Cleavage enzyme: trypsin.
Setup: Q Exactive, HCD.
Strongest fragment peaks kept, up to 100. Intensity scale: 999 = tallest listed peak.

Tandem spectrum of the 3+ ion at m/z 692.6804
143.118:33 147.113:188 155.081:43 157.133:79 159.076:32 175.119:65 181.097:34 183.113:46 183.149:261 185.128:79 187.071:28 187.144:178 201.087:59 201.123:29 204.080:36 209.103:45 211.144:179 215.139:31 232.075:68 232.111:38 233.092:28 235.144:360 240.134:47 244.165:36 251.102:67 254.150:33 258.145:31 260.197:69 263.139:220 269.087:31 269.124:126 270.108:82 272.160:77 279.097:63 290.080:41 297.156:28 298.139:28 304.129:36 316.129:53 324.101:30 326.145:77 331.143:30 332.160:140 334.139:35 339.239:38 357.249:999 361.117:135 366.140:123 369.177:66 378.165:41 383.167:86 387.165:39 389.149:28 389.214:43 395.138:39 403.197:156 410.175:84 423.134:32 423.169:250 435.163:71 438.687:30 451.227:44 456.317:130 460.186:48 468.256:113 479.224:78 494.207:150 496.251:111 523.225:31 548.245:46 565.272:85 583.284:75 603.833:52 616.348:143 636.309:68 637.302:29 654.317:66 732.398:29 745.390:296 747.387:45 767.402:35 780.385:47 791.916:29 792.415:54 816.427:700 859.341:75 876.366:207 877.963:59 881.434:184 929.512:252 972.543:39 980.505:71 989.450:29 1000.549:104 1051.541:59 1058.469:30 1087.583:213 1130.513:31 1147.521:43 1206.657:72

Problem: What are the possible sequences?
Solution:
- VYC(cam)APGNGGISAIAEC(cam)VPIK, 99%

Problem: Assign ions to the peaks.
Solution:
147.11 → y1+
155.08 → internal PG
157.13 → internal AI-CO
159.08 → internal SA
183.11 → internal IS-H2O
183.15 → internal PI-CO
185.13 → internal AI
201.09 → internal AE
201.12 → internal IS
204.08 → internal C(cam)A-CO
211.14 → internal PI
232.08 → internal C(cam)A
235.14 → a2+
240.13 → internal GIS-H2O
254.15 → internal ISA-H2O
258.15 → internal GIS
260.20 → y2+
263.14 → b2+
269.12 → internal PGN
272.16 → internal ISA
290.08 → internal EC(cam)
324.10 → internal YC(cam)
326.15 → internal PGNG
339.24 → y3-H2O+
357.25 → y3+
361.12 → internal AEC(cam)
383.17 → internal PGNGG
389.15 → internal EC(cam)V
395.14 → internal YC(cam)A
423.17 → b3+
456.32 → y4+
460.19 → internal AEC(cam)V
494.21 → b4+
496.25 → internal PGNGGI
616.35 → y5+
745.39 → y6+
791.92 → y16++
792.42 → y16++ iso1
816.43 → y7+
859.34 → b9-NH3+
876.37 → b9+
929.51 → y8+
989.45 → b10+
1000.55 → y9+
1058.47 → b11-H2O+
1087.58 → y10+
1147.52 → b12+

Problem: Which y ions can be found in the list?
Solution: y1, y2, y3, y4, y5, y6, y7, y8, y9, y10 and y16.

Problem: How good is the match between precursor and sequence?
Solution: m/z (calc) = 692.6799; error = +0.7 ppm.

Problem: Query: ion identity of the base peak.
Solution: What appears at m/z 357.249 is y3+, namely the last 3 residues (PIK), charge 1+.

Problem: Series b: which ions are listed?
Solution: b2, b3, b4, b9, b10 and b12.